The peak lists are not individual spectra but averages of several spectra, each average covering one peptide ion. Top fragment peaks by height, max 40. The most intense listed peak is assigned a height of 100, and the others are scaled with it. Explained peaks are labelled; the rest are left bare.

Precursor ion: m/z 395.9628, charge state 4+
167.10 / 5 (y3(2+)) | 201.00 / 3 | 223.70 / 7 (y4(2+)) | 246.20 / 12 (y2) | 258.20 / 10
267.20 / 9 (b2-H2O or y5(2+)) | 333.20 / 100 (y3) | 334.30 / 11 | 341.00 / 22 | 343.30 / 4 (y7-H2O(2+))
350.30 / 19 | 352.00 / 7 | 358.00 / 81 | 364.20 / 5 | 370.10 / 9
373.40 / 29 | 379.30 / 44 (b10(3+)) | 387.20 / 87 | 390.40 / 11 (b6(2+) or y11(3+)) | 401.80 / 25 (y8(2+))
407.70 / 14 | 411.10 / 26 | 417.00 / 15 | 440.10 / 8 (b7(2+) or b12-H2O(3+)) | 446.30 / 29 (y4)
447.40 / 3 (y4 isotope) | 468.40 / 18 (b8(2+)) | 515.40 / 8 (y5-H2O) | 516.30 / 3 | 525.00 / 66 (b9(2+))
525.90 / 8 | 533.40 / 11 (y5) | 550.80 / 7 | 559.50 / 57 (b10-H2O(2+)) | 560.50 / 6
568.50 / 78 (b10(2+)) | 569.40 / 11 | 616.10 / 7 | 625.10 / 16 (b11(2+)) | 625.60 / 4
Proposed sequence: HFKDNHVGLSLSAR [very high]
PTMs: none
Chemical formula: C69H109N23O20
Explained intensity: 57%
Backbone bonds with an ion: 6 of 13
Stretches of unproven order: H1-H6, V7-G8, A13-R14

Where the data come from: The sample material stems from Gallus gallus. Fragmentation method: CID. Fragments were measured at unit resolution, so match them within 0.5 m/z.